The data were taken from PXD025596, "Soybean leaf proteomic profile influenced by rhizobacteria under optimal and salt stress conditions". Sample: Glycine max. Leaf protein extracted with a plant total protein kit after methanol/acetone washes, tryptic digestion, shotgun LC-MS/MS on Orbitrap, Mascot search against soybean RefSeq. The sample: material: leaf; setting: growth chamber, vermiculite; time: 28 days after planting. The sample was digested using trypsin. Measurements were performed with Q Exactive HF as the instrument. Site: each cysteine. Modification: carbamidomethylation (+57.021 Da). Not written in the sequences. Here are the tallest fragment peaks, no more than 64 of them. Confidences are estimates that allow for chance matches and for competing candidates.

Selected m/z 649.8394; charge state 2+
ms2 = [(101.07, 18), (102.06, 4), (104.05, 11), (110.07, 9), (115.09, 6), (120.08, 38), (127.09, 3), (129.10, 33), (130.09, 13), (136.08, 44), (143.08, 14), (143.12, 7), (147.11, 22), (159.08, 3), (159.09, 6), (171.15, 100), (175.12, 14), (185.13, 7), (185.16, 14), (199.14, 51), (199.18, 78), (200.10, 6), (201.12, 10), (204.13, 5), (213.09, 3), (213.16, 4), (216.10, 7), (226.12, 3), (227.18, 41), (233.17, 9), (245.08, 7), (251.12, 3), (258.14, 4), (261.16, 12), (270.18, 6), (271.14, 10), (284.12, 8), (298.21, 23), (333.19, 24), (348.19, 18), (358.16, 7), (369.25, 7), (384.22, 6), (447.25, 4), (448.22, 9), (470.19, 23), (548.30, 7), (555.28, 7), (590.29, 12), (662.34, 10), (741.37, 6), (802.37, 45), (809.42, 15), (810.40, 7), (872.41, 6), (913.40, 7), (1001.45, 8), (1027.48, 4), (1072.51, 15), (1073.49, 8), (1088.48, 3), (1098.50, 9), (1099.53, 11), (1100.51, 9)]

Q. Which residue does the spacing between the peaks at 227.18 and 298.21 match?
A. The two peaks differ by 71.03; this matches alanine (A), residue mass 71.04.

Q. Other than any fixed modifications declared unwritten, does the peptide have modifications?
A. Modifications to report: none.

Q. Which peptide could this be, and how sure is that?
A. LIAAQPDAADWK - almost certain, 99%

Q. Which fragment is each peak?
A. 101.07 -> immonium Q | 129.10 -> y1-H2O | 130.09 -> y1-NH3 | 147.11 -> y1 | 159.09 -> immonium W | 199.18 -> a2 | 227.18 -> b2 | 271.14 -> internal AAQ | 284.12 -> internal PDA | 298.21 -> b3 | 333.19 -> y2 | 369.25 -> b4 | 384.22 -> internal IAAQ | 448.22 -> y3 | 470.19 -> internal PDAAD | 590.29 -> y5 | 802.37 -> y7 | 913.40 -> y8-NH3 | 1072.51 -> y10
Probably mixed in: VVASMFNTVSNK [z=2] - 199.14 -> b2 | 261.16 -> y2 | 270.18 -> b3 | 348.19 -> y3 | 447.25 -> y4 | 548.30 -> y5 | 809.42 -> y7 | 1027.48 -> y9